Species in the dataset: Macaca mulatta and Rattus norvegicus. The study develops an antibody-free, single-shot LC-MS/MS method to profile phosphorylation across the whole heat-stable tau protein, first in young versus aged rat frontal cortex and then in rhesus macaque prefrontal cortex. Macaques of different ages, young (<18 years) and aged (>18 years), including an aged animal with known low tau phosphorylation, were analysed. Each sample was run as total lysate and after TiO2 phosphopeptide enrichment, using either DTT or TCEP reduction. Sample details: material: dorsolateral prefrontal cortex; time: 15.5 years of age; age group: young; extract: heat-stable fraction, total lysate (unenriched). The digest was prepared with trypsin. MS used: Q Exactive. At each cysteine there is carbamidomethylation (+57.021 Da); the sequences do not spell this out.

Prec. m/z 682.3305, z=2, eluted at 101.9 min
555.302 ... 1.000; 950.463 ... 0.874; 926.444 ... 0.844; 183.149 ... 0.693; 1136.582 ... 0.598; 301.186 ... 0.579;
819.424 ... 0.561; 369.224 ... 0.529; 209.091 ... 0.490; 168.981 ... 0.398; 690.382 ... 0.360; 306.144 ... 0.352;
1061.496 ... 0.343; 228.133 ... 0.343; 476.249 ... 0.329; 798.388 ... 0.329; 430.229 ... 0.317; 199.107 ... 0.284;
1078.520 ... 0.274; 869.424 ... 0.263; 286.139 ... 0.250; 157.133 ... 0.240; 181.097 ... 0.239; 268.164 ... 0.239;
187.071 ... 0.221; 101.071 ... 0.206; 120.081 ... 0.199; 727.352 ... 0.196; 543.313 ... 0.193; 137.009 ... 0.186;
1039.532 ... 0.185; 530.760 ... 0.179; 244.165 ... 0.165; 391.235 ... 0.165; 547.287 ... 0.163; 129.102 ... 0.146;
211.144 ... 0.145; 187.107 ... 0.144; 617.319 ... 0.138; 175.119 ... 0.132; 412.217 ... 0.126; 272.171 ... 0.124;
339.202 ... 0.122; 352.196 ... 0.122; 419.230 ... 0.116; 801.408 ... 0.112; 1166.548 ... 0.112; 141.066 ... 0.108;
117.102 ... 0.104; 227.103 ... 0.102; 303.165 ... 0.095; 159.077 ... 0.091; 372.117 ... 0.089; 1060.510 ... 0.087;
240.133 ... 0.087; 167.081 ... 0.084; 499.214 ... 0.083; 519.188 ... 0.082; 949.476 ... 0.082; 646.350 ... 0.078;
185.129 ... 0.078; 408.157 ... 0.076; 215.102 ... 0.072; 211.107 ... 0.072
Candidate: ADVQMEFIQ[Deamidated]GPK
Confidence: secure, 99%
Molecular formula: C60H94N14O20S; Calculated mass: 1362.6490 Da; Error: -1.8 ppm; Intensity explained: 34%; Cleavages seen: 9 of 11; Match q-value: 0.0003; Observed mass: 1362.646 Da; Residues whose order the peaks leave open: A1-D2, P11-K12
Labelled peaks:
555.302 ... 1.000 (?); 950.463 ... 0.874 (y8); 926.444 ... 0.844 (?); 183.149 ... 0.693 (?); 1136.582 ... 0.598 (?); 301.186 ... 0.579 (y3);
819.424 ... 0.561 (y7); 369.224 ... 0.529 (?); 209.091 ... 0.490 (?); 168.981 ... 0.398 (?); 690.382 ... 0.360 (y6); 306.144 ... 0.352 (?);
1061.496 ... 0.343 (y9-NH3); 228.133 ... 0.343 (?); 476.249 ... 0.329 (?); 798.388 ... 0.329 (?); 430.229 ... 0.317 (y4); 199.107 ... 0.284 (?);
1078.520 ... 0.274 (y9); 869.424 ... 0.263 (?); 286.139 ... 0.250 (b3); 157.133 ... 0.240 (?); 181.097 ... 0.239 (?); 268.164 ... 0.239 (?);
187.071 ... 0.221 (b2); 101.071 ... 0.206 (Q immonium); 120.081 ... 0.199 (F immonium); 727.352 ... 0.196 (?); 543.313 ... 0.193 (y5); 137.009 ... 0.186 (?);
1039.532 ... 0.185 (?); 530.760 ... 0.179 (y9-H2O(2+)); 244.165 ... 0.165 (y2); 391.235 ... 0.165 (?); 547.287 ... 0.163 (?); 129.102 ... 0.146 (y1-H2O);
211.144 ... 0.145 (?); 187.107 ... 0.144 (?); 617.319 ... 0.138 (?); 175.119 ... 0.132 (?); 412.217 ... 0.126 (y4-H2O); 272.171 ... 0.124 (?);
339.202 ... 0.122 (?); 352.196 ... 0.122 (?); 419.230 ... 0.116 (?); 801.408 ... 0.112 (y7-H2O); 1166.548 ... 0.112 (?); 141.066 ... 0.108 (?);
117.102 ... 0.104 (?); 227.103 ... 0.102 (?); 303.165 ... 0.095 (?); 159.077 ... 0.091 (a2); 372.117 ... 0.089 (?); 1060.510 ... 0.087 (y9-H2O);
240.133 ... 0.087 (?); 167.081 ... 0.084 (?); 499.214 ... 0.083 (?); 519.188 ... 0.082 (?); 949.476 ... 0.082 (?); 646.350 ... 0.078 (?);
185.129 ... 0.078 (?); 408.157 ... 0.076 (MEF internal); 215.102 ... 0.072 (?); 211.107 ... 0.072 (?)